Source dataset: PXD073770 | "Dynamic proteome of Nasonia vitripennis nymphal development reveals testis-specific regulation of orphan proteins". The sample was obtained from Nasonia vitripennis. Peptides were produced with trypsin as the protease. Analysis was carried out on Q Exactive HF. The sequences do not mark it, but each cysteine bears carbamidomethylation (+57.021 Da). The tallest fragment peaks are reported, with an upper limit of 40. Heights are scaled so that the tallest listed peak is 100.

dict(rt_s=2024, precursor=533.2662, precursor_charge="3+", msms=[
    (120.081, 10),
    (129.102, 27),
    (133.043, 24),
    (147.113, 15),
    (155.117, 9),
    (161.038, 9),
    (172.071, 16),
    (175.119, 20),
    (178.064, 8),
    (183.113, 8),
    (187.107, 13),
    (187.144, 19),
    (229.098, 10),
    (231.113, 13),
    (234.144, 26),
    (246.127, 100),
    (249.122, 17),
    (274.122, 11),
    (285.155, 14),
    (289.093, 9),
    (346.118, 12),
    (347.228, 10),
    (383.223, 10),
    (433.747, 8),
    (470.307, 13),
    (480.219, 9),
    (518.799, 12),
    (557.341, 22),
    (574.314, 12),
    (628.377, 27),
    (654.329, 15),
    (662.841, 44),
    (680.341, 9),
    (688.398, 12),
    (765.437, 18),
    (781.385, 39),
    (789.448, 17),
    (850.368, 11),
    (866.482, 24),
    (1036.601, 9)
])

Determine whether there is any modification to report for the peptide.
Negative.

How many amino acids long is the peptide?
14 residues long.

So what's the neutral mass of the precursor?
The calculation (m/z − 1.00728) × 3 returns 1596.777 Da.

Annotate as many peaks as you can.
y1 (175.119), y4 (470.307), y5 (557.341), y6 (628.377), y7 (765.437), y7 2+ (383.223), y8 (866.482), y8 2+ (433.747), y10 (1036.601), y10 2+ (518.799), y12 2+ (662.841), b2 (274.122), y11-NH3 2+ (574.314), y12-NH3 2+ (654.329), a1 (133.043), a2 (246.127), internal CQG (346.118)

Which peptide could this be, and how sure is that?
CICQGITHASPVVR - 0.90

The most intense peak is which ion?
m/z 246.127 is assigned as a2, that is, the first 2 residues (CI), charge 1+, minus CO.

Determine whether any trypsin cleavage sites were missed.
Zero.

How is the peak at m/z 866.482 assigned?
The ion y8 gives the peak at m/z 866.482; it corresponds to the last 8 residues (THASPVVR), charge 1+.

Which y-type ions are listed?
y1, y4, y5, y6, y7, y8, y10 and y12.